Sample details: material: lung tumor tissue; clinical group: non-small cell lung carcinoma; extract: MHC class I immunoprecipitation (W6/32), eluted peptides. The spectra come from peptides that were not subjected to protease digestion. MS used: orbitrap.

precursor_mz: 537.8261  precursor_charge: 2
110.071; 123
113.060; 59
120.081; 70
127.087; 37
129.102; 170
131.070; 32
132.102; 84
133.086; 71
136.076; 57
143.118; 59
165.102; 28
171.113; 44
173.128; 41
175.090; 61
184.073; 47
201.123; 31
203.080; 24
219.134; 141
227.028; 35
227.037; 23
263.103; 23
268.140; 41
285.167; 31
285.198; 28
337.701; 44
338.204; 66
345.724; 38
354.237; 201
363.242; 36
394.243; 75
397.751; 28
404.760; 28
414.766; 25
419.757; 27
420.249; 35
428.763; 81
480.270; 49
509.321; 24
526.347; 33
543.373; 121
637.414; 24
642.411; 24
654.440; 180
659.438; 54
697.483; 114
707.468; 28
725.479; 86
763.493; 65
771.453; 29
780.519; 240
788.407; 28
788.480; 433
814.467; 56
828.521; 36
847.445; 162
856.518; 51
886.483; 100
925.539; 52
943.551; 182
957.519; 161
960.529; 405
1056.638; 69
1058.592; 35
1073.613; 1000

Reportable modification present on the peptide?
No, none to report.

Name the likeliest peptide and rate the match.
QRKLKAMSL - 99%

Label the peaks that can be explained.
132.102 is y_1, 201.123 is y_2-H2O, 219.134 is y_2, 268.140 is b_2-NH3, 285.167 is b_2, 354.237 is b_6-H2O 2+, 363.242 is b_6 2+, 419.757 is b_7-H2O 2+, 420.249 is b_7-NH3 2+, 428.763 is b_7 2+, 509.321 is b_4-NH3, 526.347 is b_4, 637.414 is b_5-NH3, 654.440 is b_5, 697.483 is a_6, 707.468 is b_6-H2O, 725.479 is b_6, 828.521 is a_7, 856.518 is b_7, 925.539 is b_8-H2O, 943.551 is b_8

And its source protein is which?
Probable helicase senataxin (SETX, Q7Z333), residues 1887 to 1895.

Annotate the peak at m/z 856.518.
m/z 856.518 is labelled b_7, which refers to the first 7 residues (QRKLKAM), charge 1+.

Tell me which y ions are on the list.
y1 and y2.

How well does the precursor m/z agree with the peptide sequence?
The calculated value is m/z 537.8262, and the resulting error is -0.3 ppm.